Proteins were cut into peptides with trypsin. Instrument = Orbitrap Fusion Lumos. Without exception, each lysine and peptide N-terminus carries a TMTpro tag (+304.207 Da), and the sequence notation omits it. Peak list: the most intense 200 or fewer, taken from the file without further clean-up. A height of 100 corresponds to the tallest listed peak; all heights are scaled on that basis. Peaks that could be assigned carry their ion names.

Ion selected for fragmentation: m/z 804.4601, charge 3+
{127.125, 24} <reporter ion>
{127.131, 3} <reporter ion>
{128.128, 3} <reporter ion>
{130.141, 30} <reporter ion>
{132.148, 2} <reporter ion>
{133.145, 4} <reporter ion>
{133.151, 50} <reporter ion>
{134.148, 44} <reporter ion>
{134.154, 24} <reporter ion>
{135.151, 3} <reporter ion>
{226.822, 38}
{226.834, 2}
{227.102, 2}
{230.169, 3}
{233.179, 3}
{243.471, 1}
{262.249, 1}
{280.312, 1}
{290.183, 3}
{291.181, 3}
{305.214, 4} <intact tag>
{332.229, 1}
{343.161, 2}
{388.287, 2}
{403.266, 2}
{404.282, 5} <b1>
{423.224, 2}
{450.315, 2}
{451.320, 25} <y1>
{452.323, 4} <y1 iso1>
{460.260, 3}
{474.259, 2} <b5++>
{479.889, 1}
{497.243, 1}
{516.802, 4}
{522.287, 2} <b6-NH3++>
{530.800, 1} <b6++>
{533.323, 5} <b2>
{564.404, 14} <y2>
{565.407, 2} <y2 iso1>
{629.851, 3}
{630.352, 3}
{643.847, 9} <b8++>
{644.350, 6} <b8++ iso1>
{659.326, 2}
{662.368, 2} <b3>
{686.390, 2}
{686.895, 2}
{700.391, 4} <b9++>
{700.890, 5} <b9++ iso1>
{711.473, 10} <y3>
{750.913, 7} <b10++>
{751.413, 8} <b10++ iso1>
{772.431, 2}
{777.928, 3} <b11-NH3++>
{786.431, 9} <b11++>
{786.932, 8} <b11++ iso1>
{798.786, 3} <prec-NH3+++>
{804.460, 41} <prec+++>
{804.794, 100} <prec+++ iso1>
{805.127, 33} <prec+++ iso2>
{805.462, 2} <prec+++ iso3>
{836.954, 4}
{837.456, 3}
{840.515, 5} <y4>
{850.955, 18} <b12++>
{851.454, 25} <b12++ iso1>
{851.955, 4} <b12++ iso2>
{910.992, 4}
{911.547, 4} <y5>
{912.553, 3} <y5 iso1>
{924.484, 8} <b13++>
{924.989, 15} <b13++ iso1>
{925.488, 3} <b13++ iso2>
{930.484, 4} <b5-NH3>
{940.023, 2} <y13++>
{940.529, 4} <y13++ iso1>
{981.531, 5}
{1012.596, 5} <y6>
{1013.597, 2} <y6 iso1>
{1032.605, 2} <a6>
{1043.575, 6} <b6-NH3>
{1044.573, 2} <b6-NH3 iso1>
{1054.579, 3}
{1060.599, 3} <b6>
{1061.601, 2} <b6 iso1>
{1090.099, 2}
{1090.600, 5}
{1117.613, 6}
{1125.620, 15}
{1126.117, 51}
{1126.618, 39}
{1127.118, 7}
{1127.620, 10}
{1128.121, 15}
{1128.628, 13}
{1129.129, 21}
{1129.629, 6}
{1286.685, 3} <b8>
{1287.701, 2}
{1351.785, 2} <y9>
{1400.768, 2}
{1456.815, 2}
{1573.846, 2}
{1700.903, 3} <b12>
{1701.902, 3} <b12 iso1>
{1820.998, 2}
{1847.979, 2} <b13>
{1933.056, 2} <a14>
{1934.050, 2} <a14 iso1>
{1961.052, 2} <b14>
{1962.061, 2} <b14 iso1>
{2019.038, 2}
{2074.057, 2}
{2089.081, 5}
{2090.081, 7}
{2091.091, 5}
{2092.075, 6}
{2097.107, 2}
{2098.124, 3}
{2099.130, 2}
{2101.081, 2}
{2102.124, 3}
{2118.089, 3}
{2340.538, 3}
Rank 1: VEERELPELTAEFIK
ID confidence: firm
Runners-up: n/a
Calculated monoisotopic mass: 2410.3605 Da
Mass error: -0.8 ppm
Backbone bonds with an ion: 12 of 14
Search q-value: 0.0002
Measured neutral mass: 2410.358 Da
Residues the ladder does not order: R4-E5, P7-E8